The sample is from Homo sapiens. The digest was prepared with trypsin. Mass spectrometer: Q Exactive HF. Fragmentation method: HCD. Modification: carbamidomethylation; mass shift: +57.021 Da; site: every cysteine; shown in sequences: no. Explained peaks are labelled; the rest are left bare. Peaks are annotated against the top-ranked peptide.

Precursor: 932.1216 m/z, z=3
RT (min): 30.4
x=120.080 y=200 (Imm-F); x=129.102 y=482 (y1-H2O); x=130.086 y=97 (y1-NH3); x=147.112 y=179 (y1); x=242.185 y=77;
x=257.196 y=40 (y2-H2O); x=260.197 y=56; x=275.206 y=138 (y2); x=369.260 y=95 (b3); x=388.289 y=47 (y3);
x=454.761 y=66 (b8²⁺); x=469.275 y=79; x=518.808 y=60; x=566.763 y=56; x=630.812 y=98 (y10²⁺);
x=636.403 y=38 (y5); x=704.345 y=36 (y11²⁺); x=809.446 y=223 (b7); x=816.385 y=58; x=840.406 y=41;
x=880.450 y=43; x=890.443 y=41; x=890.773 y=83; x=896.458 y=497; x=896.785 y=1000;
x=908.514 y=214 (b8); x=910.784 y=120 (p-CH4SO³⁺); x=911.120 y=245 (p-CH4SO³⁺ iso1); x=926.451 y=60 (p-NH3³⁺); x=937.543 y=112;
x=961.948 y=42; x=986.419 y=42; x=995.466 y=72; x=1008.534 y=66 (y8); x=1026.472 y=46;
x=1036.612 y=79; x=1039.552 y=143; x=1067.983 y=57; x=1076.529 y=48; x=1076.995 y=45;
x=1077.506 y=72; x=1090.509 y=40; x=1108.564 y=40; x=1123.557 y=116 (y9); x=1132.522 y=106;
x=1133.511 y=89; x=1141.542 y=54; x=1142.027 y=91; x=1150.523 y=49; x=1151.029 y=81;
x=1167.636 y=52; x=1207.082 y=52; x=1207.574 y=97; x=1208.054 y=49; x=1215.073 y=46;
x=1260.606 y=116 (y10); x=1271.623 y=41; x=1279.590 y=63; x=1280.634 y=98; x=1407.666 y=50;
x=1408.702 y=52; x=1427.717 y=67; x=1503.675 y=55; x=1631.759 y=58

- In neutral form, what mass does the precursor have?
  2793.343 Da. Working: subtract the proton mass 1.00728 from the m/z, then multiply by 3.

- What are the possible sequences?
  LVRPEVDVM(ox)CTAFHDNEETFLKK, probability 99%

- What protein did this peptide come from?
  Albumin (ALB, P02768), residues 139 to 161.